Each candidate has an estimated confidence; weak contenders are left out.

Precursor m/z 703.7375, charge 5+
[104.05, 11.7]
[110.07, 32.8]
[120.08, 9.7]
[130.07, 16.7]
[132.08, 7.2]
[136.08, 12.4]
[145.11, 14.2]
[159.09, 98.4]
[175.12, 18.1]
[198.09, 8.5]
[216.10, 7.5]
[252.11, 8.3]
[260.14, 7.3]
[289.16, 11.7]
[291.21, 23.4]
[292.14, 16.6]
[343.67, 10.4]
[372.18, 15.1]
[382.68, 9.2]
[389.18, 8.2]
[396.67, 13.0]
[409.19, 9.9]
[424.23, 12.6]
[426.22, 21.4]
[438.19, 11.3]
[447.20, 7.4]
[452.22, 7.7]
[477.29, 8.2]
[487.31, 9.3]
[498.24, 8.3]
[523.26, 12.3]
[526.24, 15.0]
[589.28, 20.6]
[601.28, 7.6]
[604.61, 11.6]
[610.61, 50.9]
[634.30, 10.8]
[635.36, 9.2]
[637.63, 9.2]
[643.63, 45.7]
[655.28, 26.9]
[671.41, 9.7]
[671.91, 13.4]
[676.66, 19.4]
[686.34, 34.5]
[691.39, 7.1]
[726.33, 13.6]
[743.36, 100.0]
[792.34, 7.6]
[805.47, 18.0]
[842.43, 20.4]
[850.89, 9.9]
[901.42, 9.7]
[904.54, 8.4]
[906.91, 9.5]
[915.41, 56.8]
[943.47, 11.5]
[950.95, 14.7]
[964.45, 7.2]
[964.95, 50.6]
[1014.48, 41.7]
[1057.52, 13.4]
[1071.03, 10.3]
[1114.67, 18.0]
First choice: [+144.1021]-DEHEHTYQDK[+144.1021]EEVVLWMNTVGPYHNR (almost certain)
Modified residues: an iTRAQ 4-plex tag on the N-terminus and an iTRAQ 4-plex tag on K10
Molecular formula: C149[13C]6H228N42[15N]2O48S
Monoisotopic mass: 3513.6615 Da
Error: -3.0 ppm
Cleavages seen: 20 of 25
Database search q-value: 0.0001
Peptide ends: one end was not made by the enzyme
Stretches of unproven order: Y7-E11, W16-M17
Marked peaks:
175.12: y1
289.16: y2
426.22: y3
589.28: y4
686.34: y5
343.67: y5++
743.36: y6
372.18: y6++
842.43: y7
943.47: y8
1057.52: y9
260.14: b1
389.18: b2
526.24: b3
655.28: b4
792.34: b5
396.67: b5++
447.20: b6++
850.89: b11++
915.41: b12++
610.61: b12+++
964.95: b13++
643.63: b13+++
1014.48: b14++
676.66: b14+++
1071.03: b15++
409.19: y3-NH3
726.33: y6-NH3
438.19: b6-H2O++
906.91: b12-NH3++
498.24: a3
198.09: NT-H2O internal
216.10: NT internal
252.11: HN internal
104.05: Imm-M
110.07: Imm-H
136.08: Imm-Y
159.09: Imm-W
145.11: intact tag

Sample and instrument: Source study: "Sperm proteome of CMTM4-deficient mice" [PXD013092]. The biological source of the sample is Mus musculus. Sample details: material: sperm; itraq mix: Cmtm4 knockout and wild type. Enzymatic digestion was performed using trypsin. Note that the instrument was Q Exactive.